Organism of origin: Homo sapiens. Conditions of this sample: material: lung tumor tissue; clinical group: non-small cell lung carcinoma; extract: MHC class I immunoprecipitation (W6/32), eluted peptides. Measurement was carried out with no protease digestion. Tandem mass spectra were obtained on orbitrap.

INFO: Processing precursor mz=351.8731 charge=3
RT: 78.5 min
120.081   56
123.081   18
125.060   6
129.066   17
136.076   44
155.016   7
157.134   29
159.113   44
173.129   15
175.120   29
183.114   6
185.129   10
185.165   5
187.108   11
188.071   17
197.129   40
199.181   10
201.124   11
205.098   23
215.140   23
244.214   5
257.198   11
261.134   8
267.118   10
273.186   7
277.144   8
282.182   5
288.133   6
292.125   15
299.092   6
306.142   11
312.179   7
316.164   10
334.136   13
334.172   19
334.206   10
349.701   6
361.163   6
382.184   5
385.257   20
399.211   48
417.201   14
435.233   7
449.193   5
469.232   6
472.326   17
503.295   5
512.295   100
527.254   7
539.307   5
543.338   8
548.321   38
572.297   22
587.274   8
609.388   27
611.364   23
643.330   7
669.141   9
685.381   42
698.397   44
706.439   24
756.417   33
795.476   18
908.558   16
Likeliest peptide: EILSVLSHR (very strong)
PTMs: none
Chemical formula: C46H80N14O14
Calculated mass: 1052.5978 Da
Precursor error: -0.4 ppm
Bonds covered: 6 of 8
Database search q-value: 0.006
Taxon: Homo sapiens
Measured neutral mass: 1052.597 Da
Order not shown by the fragments: E1-L3
Peak assignments:
- y1, 175.120
- a2, 215.140
- y2, 312.179
- y6^2, 349.701
- y3-17, 382.184
- y3, 399.211
- y4, 512.295
- y5, 611.364
- y6, 698.397